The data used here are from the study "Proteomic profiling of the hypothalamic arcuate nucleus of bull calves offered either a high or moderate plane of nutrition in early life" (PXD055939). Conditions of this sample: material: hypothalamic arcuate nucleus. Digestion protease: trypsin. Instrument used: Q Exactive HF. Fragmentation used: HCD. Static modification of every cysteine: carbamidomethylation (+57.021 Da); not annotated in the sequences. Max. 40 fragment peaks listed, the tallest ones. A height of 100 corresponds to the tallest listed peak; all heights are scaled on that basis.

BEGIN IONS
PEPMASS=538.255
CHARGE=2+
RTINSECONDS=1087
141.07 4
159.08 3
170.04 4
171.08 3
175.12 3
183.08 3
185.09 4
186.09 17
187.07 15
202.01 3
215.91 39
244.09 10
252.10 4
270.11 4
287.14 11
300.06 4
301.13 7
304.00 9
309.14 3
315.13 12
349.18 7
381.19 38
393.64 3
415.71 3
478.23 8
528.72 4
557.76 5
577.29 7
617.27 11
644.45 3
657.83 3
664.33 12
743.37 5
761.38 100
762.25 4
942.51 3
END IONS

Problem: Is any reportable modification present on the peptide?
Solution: No reportable modification.

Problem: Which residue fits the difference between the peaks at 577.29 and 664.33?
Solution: The spacing of 87.04 matches serine (S), whose residue mass is 87.03.

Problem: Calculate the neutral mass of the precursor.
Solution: The calculation (m/z − 1.00728) × 2 returns 1074.495 Da.

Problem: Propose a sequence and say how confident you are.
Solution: {"AGGEPSVESSR": "confident, 99%"}

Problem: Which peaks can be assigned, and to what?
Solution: 175.12: y1; 349.18: y3; 478.23: y4; 577.29: y5; 664.33: y6; 761.38: y7; 381.19: y7^2+; 186.09: b3; 315.13: b4; 743.37: y7-H2O; 287.14: a4; 159.08: internal GE-CO; 185.09: internal PS; 187.07: internal GE; 244.09: internal GGE

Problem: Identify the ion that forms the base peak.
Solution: m/z 761.38 is labelled y7, which refers to the last 7 residues (PSVESSR), charge 1+.